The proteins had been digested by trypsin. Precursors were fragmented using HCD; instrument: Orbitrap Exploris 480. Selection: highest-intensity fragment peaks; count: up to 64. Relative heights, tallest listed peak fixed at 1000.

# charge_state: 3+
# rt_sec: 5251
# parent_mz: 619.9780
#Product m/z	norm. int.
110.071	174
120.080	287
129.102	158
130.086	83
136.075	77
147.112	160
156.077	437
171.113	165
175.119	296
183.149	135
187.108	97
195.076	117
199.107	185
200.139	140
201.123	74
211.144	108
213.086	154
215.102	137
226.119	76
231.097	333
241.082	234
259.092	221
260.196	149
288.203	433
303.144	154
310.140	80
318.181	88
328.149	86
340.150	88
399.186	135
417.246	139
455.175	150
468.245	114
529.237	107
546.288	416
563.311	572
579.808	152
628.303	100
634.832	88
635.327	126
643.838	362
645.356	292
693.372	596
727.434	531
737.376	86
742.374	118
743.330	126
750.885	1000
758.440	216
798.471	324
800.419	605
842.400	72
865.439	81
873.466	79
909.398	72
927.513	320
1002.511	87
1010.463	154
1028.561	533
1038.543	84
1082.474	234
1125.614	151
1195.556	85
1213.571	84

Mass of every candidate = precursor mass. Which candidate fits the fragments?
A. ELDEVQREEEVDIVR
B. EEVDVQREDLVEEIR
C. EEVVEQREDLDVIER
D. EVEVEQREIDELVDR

B: EEVDVQREDLVEEIR. b and y ions matched in the spectrum: 3 for A, 16 for B, 6 for C and 3 for D.

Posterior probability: 99%
Matched peaks: 175.119 is y1 | 288.203 is y2 | 417.246 is y3 | 546.288 is y4 | 645.356 is y5 | 758.440 is y6 | 873.466 is y7 | 1002.511 is y8 | 579.808 is y9²⁺ | 643.838 is y10²⁺ | 693.372 is y11²⁺ | 750.885 is y12²⁺ | 800.419 is y13²⁺ | 259.092 is b2 | 1213.571 is b10 | 842.400 is b14²⁺ | 634.832 is y10-H2O²⁺ | 635.327 is y10-NH3²⁺ | 742.374 is y12-NH3²⁺ | 241.082 is b2-H2O | 340.150 is b3-H2O | 455.175 is b4-H2O | 1082.474 is b9-H2O | 1195.556 is b10-H2O | 231.097 is a2 | 187.108 is int. VD-CO | 215.102 is int. VD | 529.237 is int. QRED